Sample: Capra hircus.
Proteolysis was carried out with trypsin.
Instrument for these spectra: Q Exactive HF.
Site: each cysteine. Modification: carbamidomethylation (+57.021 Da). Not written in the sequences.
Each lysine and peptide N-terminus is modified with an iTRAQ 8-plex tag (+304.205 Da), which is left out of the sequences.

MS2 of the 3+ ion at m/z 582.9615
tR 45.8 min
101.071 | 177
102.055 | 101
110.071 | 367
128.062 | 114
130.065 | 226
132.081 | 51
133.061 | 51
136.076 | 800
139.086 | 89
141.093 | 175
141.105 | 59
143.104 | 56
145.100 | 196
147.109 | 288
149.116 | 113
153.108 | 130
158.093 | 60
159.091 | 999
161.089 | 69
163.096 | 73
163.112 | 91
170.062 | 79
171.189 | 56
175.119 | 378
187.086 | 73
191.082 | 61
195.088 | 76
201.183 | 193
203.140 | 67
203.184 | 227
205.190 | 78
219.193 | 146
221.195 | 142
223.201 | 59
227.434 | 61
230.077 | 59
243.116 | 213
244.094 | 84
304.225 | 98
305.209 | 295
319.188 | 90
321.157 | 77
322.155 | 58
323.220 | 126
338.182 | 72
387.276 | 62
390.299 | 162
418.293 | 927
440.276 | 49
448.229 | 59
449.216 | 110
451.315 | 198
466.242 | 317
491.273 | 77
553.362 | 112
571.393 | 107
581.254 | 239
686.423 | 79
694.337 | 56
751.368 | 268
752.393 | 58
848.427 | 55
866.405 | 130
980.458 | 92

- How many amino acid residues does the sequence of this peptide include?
  Peptide length = 11 residues.

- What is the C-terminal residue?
  R, that is, arginine.

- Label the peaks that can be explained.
  imm. Q = 101.071, imm. Y = 136.076, y1-NH3 = 158.093, imm. W = 159.091, y1 = 175.119, ND internal = 230.077, DQ internal = 244.094, y2-NH3 = 321.157, y2 = 338.182, a1 = 390.299, b1 = 418.293, y3-H2O = 448.229, y3-NH3 = 449.216, y3 = 466.242, a2 = 553.362, y6 = 751.368, y7 = 866.405, y8 = 980.458

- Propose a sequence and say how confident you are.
  IYWNDGLDQYR
Reliability: 99%

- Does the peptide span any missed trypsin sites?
  Missed sites: 0.

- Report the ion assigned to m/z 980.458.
  m/z 980.458 corresponds to y8, i.e. the last 8 residues (NDGLDQYR), charge 1+.

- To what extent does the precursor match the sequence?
  Theoretical m/z = 582.9633, thus error = -3.0 ppm.

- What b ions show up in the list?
  b1.